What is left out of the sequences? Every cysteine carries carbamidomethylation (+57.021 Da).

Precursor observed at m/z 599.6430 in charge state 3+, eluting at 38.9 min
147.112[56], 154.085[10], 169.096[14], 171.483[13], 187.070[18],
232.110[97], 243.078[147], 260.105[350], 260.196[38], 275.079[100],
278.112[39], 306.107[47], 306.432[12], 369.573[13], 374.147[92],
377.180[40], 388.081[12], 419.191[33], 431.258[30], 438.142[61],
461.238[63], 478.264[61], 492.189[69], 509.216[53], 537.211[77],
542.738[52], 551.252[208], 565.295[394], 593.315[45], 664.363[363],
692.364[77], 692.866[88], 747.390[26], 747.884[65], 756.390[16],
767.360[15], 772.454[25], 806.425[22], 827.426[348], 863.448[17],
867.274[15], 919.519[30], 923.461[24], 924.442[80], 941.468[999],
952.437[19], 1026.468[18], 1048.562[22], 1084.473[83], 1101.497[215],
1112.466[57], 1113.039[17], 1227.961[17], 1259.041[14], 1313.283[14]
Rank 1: ADVQPTHEFILDNGLK
Match confidence: 90%
Mods: none
Molecular formula: C80H125N21O26
Explained intensity: 11%
Backbone bonds with an ion: 10 of 15
Precursor neutral mass: 1795.907 Da
Peptide ends: one end was not made by the enzyme
Order not fixed by the main ion series: A1-D2, P5-T6, I10-D12, N13-G14
What each peak is:
y(1) +K: 147.112
y(2) +L: 260.196
y(4) +NG: 431.258
y(7) +ILD: 772.454
y(8) +F: 919.519
y(9) +E: 1048.562
y(10)++ +H: 593.315
y(12)++ +PT: 692.364
y(13)++ +Q: 756.390
b(2) +AD: 187.070
y(13)-H2O++: 747.390
y(13)-NH3++: 747.884
y(12)++ M+1: 692.866

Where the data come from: Proteins were cut into peptides with trypsin. Data were collected with HCD fragmentation on Orbitrap Fusion Lumos.